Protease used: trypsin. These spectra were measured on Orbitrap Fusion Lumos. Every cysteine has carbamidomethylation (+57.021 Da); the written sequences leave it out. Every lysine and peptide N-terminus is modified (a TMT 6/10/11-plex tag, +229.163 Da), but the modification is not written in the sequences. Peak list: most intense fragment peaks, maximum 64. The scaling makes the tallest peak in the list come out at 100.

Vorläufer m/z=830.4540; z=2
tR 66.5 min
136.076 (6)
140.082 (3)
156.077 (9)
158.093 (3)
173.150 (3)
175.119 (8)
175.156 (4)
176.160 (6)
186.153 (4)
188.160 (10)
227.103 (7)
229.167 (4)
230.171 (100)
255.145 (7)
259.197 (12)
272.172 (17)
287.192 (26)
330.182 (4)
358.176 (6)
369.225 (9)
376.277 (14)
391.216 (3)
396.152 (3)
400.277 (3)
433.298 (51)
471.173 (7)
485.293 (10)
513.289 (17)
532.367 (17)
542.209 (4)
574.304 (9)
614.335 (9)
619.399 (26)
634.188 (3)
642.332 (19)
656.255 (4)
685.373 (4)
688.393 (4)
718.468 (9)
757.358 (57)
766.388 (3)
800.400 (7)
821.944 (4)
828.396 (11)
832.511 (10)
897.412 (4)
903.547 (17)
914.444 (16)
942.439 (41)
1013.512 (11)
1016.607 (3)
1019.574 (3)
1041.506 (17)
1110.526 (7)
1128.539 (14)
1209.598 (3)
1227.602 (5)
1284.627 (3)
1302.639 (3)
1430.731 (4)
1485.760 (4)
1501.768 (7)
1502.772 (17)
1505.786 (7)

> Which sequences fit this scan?
GPEEDANVSVGK
Confidence in the match: near certain, 99%
Also possible: none in contention

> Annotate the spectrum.
230.17: intact tag
757.36: b5
433.30: y2
942.44: b7
287.19: b1
619.40: y4
642.33: b4
903.55: y7
532.37: y3
513.29: b3
1041.51: b8
914.44: a7
376.28: y1
1128.54: b9
259.20: a1
1013.51: a8
828.40: b6
485.29: a3
832.51: y6
718.47: y5
614.34: a4
471.17: internal PEED
227.10: internal PE
1110.53: b9-H2O
800.40: a6
1227.60: b10
821.94: parent-NH3++
656.26: internal PEEDAN
542.21: internal PEEDA
1209.60: b10-H2O
1284.63: b11

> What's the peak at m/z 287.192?
m/z 287.192 is b1: the first residue (G), charge 1+.

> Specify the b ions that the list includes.
b1, b3, b4, b5, b6, b7, b8, b9, b10 and b11.

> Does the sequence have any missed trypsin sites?
The peptide contains none.